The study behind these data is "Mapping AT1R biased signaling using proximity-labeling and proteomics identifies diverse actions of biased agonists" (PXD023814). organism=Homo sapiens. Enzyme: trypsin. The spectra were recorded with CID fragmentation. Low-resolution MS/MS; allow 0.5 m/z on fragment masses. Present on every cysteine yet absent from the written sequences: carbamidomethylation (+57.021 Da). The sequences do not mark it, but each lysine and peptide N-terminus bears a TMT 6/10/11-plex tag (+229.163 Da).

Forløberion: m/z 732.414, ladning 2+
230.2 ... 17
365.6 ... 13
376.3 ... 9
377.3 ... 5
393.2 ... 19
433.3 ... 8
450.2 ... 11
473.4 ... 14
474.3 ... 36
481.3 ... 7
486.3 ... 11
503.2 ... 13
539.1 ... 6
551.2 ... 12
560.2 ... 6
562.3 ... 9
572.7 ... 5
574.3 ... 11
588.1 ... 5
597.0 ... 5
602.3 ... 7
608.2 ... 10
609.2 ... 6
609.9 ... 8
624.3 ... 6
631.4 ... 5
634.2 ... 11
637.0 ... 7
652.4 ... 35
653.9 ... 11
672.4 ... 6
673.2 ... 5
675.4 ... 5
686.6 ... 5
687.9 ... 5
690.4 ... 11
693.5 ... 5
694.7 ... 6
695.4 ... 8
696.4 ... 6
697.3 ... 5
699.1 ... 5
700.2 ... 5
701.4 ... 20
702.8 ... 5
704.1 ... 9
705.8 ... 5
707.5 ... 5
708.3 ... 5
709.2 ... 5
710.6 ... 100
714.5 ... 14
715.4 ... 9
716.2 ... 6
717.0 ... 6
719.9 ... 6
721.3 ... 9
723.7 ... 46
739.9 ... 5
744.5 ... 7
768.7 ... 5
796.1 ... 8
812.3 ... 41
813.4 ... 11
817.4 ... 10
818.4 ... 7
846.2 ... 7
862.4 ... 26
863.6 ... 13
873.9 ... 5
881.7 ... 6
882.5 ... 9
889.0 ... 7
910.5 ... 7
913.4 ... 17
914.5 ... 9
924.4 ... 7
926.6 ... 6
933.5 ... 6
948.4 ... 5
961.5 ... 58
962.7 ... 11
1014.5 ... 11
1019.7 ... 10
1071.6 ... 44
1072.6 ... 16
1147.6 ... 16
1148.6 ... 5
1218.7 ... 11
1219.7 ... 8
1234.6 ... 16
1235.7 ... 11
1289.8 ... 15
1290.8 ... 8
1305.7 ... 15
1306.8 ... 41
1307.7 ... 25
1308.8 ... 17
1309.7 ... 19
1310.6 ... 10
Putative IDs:
1) YGTTPLVWAAR | firm
Modifications: only the fixed ones | Elemental formula: C66[13C]4H107N16[15N]O17 | Bonds covered: 10 of 10 | Protein match: Kinase D-interacting substrate of 220 kDa (KIDINS220, Q9ULH0) | Protein's organism: Homo sapiens | Order not shown by the fragments: none
Peaks accounted for:
| m/z | ion |
|---|---|
| 393.2 | b1 |
| 450.2 | b2 |
| 486.3 | y4-NH3 |
| 503.2 | y4 |
| 551.2 | b3 |
| 602.3 | y5 |
| 624.3 | a4 |
| 634.2 | b4-H2O |
| 652.4 | b4 |
| 715.4 | y6 |
| 723.7 | precursor-H2O^2+ |
| 812.3 | y7 |
| 813.4 | y7 iso1 |
| 862.4 | b6 |
| 863.6 | b6 iso1 |
| 913.4 | y8 |
| 914.5 | y8 iso1 |
| 933.5 | a7 |
| 961.5 | b7 |
| 962.7 | b7 iso1 |
| 1014.5 | y9 |
| 1071.6 | y10 |
| 1072.6 | y10 iso1 |
| 1147.6 | b8 |
| 1148.6 | b8 iso1 |
| 1218.7 | b9 |
| 1219.7 | b9 iso1 |
| 1289.8 | b10 |
| 1290.8 | b10 iso1 |